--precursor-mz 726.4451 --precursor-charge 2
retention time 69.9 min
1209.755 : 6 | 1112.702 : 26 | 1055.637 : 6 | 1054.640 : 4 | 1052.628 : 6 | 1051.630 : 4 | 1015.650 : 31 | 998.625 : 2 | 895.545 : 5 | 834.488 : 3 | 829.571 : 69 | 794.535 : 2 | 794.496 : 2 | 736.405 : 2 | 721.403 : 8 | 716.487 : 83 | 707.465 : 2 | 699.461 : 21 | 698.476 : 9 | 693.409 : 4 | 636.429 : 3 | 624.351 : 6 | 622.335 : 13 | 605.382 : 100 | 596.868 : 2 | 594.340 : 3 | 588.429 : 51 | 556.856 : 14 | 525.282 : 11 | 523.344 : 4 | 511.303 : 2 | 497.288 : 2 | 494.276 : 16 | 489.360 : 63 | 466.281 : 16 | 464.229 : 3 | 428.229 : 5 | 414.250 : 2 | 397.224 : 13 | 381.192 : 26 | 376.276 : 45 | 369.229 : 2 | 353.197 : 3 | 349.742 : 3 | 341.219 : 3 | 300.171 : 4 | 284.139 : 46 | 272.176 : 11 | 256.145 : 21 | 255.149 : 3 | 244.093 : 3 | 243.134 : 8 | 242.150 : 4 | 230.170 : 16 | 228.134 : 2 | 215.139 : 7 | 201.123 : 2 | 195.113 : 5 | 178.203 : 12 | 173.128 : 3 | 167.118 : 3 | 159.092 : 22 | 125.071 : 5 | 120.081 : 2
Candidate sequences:
- LEPPWIQVLK[+229.1629] (confidence 0.99)
Precursor mass error: +0.4 ppm
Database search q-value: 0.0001
Stretches of unproven order: L1-E2
What each peak is: 376.28 y1+; 489.36 y2+; 588.43 y3+; 716.49 y4+; 829.57 y5+; 1015.65 y6+; 1112.70 y7+; 556.86 y7++; 1209.76 y8+; 605.38 y8++; 243.13 b2+; 736.41 b6+; 698.48 y4-H2O+; 699.46 y4-NH3+; 998.63 y6-NH3+; 596.87 y8-NH3++; 215.14 a2+; 167.12 PP-CO internal; 195.11 PP internal; 228.13 QV internal; 242.15 IQ internal; 256.15 PW-CO internal; 272.18 WI-CO internal; 284.14 PW internal; 300.17 WI internal; 341.22 IQV internal; 381.19 PPW internal; 397.22 PWI internal; 428.23 WIQ internal; 494.28 PPWI internal; 525.28 PWIQ internal; 622.34 PPWIQ internal; 624.35 PWIQV internal; 721.40 PPWIQV internal; 159.09 Imm-W; 230.17 cleaved tag

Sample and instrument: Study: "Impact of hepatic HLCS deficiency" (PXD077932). Organism: Mus musculus. Sample conditions: run type: fraction series; material: liver; genotype: Hlcs floxed; time: 24 h fasted; tmt mix: eGFP-injected control and iCre-injected Hlcs liver knockout; fraction: 8. Cleaved with trypsin. Measured on Orbitrap Fusion Lumos (HCD).